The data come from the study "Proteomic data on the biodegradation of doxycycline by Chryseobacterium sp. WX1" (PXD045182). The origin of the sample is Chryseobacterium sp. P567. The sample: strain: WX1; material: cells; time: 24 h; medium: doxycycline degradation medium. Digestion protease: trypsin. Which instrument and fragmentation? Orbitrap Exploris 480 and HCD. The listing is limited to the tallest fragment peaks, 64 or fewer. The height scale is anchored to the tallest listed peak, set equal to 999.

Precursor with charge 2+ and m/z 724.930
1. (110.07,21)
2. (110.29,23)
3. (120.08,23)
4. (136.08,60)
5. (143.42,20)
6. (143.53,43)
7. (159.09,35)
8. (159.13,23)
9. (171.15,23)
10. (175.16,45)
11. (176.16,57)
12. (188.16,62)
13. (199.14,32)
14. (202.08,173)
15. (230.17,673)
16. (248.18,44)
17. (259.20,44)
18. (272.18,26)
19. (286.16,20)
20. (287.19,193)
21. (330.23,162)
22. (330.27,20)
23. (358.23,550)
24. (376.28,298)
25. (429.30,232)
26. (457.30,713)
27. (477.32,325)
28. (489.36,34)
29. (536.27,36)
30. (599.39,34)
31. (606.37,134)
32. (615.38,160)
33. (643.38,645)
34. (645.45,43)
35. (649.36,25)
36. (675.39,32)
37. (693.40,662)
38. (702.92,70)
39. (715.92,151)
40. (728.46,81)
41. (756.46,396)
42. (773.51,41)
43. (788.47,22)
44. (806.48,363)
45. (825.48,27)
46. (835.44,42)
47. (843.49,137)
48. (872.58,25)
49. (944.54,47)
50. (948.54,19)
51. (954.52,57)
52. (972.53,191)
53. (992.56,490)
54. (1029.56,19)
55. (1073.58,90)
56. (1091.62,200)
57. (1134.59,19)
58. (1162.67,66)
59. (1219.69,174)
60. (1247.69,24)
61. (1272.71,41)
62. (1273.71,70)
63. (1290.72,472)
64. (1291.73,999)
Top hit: [TMT6plex]-GAVWLSETK[TMT6plex]
ID confidence: 99%
Modified residues: a TMT 6/10/11-plex tag on the N-terminus and a TMT 6/10/11-plex tag on K9
Theoretical neutral mass: 1447.8441 Da
Matched intensity: 71%
Backbone bonds with an ion: 8 of 8
Neutral mass: 1447.845 Da
Fragment assignments: 159.09 [immonium W]; 230.17 [intact tag]; 259.20 [a1]; 286.16 [VW internal]; 287.19 [b1]; 330.23 [a2]; 358.23 [b2]; 376.28 [y1]; 429.30 [a3]; 457.30 [b3]; 477.32 [y2]; 606.37 [y3]; 615.38 [a4]; 643.38 [b4]; 675.39 [y4-H2O]; 693.40 [y4]; 715.92 [prec-H2O++]; 728.46 [a5]; 756.46 [b5]; 788.47 [y5-H2O]; 806.48 [y5]; 825.48 [b6-H2O]; 843.49 [b6]; 944.54 [a7]; 954.52 [b7-H2O]; 972.53 [b7]; 992.56 [y6]; 1073.58 [b8]; 1091.62 [y7]; 1162.67 [y8]